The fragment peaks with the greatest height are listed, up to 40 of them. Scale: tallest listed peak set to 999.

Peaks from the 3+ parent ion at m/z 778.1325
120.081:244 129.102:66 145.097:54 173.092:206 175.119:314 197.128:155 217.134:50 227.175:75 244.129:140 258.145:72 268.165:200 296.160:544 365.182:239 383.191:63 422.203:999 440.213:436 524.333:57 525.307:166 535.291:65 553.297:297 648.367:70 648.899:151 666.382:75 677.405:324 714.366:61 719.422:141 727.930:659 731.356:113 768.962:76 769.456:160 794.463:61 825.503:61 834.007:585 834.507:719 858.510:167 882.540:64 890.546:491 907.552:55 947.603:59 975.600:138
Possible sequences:
1. (pyro)-QLASGLLLVTGPFKINGVPLRR: 0.90
PTMs: cyclisation to pyroglutamate on the N-terminus; Molecular formula: C108H182N30O27; Calculated monoisotopic mass: 2331.3791 Da; Mass error: -1.5 ppm; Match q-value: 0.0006; Residues whose order the peaks leave open: Q1-A3, L8-V9, P12-R21
Matched peaks:
ion	m/z
imm. F	120.081
y1	175.119
a2	197.128
internal LL	227.175
internal SGL	258.145
a3	268.165
b3	296.160
b4-H2O	365.182
b4	383.191
b5-H2O	422.203
b5	440.213
y4-NH3	524.333
b6-H2O	535.291
b6	553.297
b7-H2O	648.367
y11(2+)	648.899
b7	666.382
y12(2+)	677.405
y13-NH3(2+)	719.422
y13(2+)	727.930
y14-NH3(2+)	768.962
y7-NH3	794.463
y15-NH3(2+)	825.503
y15(2+)	834.007
y15(2+) M+1	834.507
y16(2+)	890.546
y8-NH3	907.552
y18(2+)	975.600

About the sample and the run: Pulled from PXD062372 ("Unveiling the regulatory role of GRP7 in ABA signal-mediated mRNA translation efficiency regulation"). The material is from Arabidopsis thaliana. The study examines how abscisic acid signalling regulates mRNA translation efficiency in Arabidopsis through the RNA-binding proteins GRP7 and GRP8. In this proteomics part, FLAG-tagged ribosomal protein eL18 was immunoprecipitated from transgenic seedlings to identify ribosome-associated proteins, with wild-type Col-0 seedlings as the negative control. Conditions of this sample: material: seedlings, 3 days old; strain: Col-0; genotype: pACTIN2::FLAG-eL18y transgenic; extract: anti-FLAG immunoprecipitate; method: in-gel digest, nanoLC-MS/MS Q Exactive. Cleavage enzyme: trypsin. Frag. method: HCD.